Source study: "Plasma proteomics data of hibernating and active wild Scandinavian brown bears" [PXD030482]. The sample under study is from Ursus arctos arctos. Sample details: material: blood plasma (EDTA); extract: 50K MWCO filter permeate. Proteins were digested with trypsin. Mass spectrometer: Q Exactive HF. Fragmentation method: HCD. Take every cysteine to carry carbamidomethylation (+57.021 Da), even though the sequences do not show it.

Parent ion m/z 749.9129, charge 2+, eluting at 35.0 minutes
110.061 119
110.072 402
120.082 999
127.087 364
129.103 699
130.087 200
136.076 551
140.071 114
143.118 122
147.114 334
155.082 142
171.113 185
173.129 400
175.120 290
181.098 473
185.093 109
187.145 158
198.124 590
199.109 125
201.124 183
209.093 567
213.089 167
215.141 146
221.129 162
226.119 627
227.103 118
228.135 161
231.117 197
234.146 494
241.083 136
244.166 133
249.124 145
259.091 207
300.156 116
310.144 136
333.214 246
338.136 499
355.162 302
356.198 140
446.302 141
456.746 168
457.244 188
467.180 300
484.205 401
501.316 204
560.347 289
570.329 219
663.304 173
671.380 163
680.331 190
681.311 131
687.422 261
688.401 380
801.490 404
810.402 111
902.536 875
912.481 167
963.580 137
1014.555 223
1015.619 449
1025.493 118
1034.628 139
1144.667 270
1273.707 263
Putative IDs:
#1 (+26)-QAEELTLQNLVSK: 80%
#2 something else: 20%
Neutral mass: 1497.811 Da
Fragment assignments: 127.087 is a1, 129.103 is y1-H2O, 130.087 is y1-NH3, 147.114 is y1, 155.082 is b1, 187.145 is internal LT-CO, 198.124 is a2, 209.093 is b2-NH3, 215.141 is internal LT, 226.119 is b2, 228.135 is internal NL, 234.146 is y2, 241.083 is internal EE-H2O, 259.091 is internal EE, 333.214 is y3, 338.136 is b3-NH3, 355.162 is b3, 446.302 is y4, 457.244 is internal TLQN, 467.180 is b4-NH3, 484.205 is b4, 560.347 is y5, 671.380 is y6-NH3, 680.331 is b6-H2O, 681.311 is b6-NH3, 688.401 is y6, 801.490 is y7, 902.536 is y8, 1015.619 is y9, 1144.667 is y10, 1273.707 is y11